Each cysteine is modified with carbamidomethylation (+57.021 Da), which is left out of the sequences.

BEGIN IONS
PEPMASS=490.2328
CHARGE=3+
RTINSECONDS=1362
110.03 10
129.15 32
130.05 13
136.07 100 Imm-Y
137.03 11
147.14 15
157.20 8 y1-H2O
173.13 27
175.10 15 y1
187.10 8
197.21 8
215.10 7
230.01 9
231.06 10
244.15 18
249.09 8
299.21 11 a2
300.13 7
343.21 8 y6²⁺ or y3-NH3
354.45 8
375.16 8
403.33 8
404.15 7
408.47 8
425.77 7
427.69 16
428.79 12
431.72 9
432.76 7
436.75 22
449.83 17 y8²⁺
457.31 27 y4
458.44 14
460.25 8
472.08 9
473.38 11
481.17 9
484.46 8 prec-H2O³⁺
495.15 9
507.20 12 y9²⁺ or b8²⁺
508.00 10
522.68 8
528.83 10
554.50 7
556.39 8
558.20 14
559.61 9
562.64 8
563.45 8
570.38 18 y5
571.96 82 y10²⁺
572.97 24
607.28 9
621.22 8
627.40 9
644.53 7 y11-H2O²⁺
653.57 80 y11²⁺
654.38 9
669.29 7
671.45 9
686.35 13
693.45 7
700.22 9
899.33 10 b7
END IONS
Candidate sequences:
- YYEDRGDLPNAR (confidence 99%)
Theoretical neutral mass: 1467.6743 Da | Precursor mass error: +1.6 ppm | Backbone bonds with an ion: 6 of 11 | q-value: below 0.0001 | Protein match: XPA binding protein 2 family protein (TGME49_305240, A0A125YX83) | Protein positions: 453-464 | Order not fixed by the main ion series: E3-D4, R5-D7, P9-A11

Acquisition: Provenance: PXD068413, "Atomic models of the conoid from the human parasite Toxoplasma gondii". Organism(s): Toxoplasma gondii. Cryo-EM structures of the Toxoplasma gondii conoid complexes were determined and conoid proteins identified. Proteomics of isolated conoid preparations (gel-separated, pooled sections) supported protein identification; a single run is deposited. Proteins were proteolysed with trypsin. Acquisition was done on Orbitrap Eclipse. Fragment masses are of low resolution, good to about 0.5 m/z.